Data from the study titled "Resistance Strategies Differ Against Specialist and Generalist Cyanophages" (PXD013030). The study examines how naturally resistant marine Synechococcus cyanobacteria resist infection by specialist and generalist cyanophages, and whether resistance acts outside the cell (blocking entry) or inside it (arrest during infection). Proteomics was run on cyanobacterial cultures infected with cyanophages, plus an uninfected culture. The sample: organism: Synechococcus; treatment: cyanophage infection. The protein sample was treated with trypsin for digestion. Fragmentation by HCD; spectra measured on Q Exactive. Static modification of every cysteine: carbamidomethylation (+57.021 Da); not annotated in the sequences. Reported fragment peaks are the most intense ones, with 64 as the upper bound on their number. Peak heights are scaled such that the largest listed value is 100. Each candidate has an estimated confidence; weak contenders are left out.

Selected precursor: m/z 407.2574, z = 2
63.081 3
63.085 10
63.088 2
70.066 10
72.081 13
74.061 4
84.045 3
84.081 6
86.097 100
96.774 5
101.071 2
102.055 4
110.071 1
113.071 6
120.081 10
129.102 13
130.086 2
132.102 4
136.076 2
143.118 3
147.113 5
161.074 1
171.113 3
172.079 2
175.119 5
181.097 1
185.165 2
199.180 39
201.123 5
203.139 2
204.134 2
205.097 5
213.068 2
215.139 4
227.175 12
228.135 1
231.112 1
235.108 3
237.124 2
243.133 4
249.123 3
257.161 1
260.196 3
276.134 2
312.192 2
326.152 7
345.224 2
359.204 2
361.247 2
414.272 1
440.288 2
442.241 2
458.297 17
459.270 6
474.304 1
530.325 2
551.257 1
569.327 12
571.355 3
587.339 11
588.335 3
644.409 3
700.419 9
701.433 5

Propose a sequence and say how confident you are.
{"LLEPTLK": 0.99}

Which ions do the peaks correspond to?
70.066 [immonium P] | 74.061 [immonium T] | 84.045 [immonium E-H2O] | 84.081 [immonium K-NH3] | 86.097 [immonium L/I] | 102.055 [immonium E] | 129.102 [y1-H2O] | 130.086 [y1-NH3] | 147.113 [y1] | 199.180 [a2] | 215.139 [int TL] | 227.175 [b2] | 243.133 [int LE] | 260.196 [y2] | 312.192 [int PTL] | 361.247 [y3] | 440.288 [y4-H2O] | 458.297 [y4] | 569.327 [y5-H2O] | 587.339 [y5] | 700.419 [y6]

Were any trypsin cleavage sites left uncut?
Missed cleavages: none.

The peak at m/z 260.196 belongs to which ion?
The ion y2 accounts for m/z 260.196: the last 2 residues (LK), charge 1+.

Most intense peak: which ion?
Ion: immonium L/I. m/z: 86.097. Corresponds to the immonium ion of leucine or isoleucine.

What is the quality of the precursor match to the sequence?
We calculate m/z 407.2577, so the error is -0.6 ppm.